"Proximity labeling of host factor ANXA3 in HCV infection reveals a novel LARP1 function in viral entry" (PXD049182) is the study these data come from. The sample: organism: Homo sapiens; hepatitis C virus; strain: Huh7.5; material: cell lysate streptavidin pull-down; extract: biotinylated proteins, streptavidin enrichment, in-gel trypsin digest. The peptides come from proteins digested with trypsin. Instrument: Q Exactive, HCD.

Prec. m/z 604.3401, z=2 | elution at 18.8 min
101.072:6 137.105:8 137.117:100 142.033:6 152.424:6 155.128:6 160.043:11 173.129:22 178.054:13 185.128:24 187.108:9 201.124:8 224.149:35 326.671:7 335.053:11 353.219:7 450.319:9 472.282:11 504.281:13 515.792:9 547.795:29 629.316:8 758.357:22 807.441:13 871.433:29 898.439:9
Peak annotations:
155.128  y1 +K[+8.0142]
629.316  y5
758.357  y6 +E
871.433  y7 +L
504.281  y8++ +K[+8.0142]
547.795  y9++ +S
201.124  b2 +IS
450.319  b4 +K[+8.0142]L
137.117  y1-H2O
807.441  y7-CH4SO
472.282  y8-CH4SO++
173.129  a2
101.072  immonium Q
Matches:
1. ISK[+8.0142]LEQQM[+15.9949]AK[+8.0142] | confident
Modified residues: a heavy SILAC label on K3, oxidation on M8 and a heavy SILAC label on K10
Theoretical neutral mass: 1206.6613 Da
Precursor error: +3.6 ppm
Matched intensity: 64%
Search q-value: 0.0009
Order not fixed by the main ion series: Q6-A9